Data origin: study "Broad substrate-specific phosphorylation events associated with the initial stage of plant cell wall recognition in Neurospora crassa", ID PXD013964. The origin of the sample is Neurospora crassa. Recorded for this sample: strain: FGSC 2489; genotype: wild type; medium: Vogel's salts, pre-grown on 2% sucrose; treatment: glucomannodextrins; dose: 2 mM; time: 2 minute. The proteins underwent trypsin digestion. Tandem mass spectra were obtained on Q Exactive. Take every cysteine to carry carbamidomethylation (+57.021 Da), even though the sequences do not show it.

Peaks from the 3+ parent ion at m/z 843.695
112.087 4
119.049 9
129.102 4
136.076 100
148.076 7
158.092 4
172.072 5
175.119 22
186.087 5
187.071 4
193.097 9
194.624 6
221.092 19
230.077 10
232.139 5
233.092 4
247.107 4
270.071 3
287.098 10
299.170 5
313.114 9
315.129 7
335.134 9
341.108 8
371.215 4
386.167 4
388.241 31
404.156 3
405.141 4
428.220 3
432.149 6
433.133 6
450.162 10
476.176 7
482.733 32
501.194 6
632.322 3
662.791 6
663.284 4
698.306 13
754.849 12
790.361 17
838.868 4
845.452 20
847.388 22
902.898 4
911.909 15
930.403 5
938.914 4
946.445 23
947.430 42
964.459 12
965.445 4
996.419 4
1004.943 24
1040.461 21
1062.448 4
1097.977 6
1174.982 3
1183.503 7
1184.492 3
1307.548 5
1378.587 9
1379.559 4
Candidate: YGNDADAENAIANMDGQEFDGRR
Estimated probability: 99%
Modified residues: none
Formula: C102H153N33O41S
Theoretical neutral mass: 2528.0622 Da
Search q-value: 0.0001
Source protein: RRM domain-containing protein (NCU02736, V5IPB2)
Neutral mass: 2528.063 Da
Order not fixed by the main ion series: N13-D15, G16-D20, G21-R22
Peak assignments: 136.076 [imm. Y]; 947.430 [y17++]; 482.733 [y8++]; 388.241 [y3]; 1004.943 [y18++]; 946.445 [y8-H2O]; 847.388 [y15++]; 175.119 [y1]; 1040.461 [y19++]; 221.092 [b2]; 790.361 [y14++]; 911.909 [y16++]; 698.306 [y12++]; 754.849 [y13++]; 964.459 [y8]; 230.077 [ND internal]; 287.098 [GND internal]; 450.162 [b4]; 193.097 [a2]; 335.134 [b3]; 1378.587 [y12-NH3]; 315.129 [AEN internal]; 1183.503 [y22++]; 1097.977 [y20++]; 433.133 [b4-NH3]; 194.624 [y3++]; 662.791 [y11++]; 432.149 [b4-H2O]; 186.087 [NA internal]; 172.072 [GN internal]; 299.170 [NAI internal]; 1307.548 [y11-NH3]; 902.898 [y16-H2O++]; 938.914 [y17-NH3++]; 386.167 [AENA internal]; 187.071 [DA internal]; 838.868 [y15-NH3++]; 371.215 [y3-NH3]; 158.092 [y1-NH3]; 112.087 [imm. R-NH3]; 632.322 [y5-H2O]; 1174.982 [y22-NH3++]